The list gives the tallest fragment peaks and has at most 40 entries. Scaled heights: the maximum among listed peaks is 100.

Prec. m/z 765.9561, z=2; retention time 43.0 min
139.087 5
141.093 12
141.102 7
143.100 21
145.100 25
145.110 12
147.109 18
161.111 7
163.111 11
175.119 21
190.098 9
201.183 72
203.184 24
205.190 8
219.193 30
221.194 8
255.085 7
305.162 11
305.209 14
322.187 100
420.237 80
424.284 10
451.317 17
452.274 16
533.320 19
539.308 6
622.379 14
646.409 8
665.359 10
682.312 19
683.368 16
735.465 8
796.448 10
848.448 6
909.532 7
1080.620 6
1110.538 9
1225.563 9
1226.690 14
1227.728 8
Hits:
* [+304.2054]-FSGSILGNK[+304.2054] (prob. 0.50)
* [+304.2054]-FSGSLIGNK[+304.2054] (prob. 0.50)
I/L variants: identical fragment masses.
Measured neutral mass: 1529.898 Da
What each peak is, taking the likeliest candidate: 424.284 (a1) | 451.317 (y1) | 452.274 (b1) | 539.308 (b2) | 622.379 (y3) | 665.359 (b4-H2O) | 683.368 (b4) | 735.465 (y4) | 796.448 (b5) | 909.532 (b6)

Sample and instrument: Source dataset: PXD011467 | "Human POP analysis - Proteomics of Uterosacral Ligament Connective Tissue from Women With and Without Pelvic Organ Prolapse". The analysed material came from Homo sapiens. Recorded for this sample: material: uterosacral ligament connective tissue. The protease used was trypsin. Measured on Q Exactive.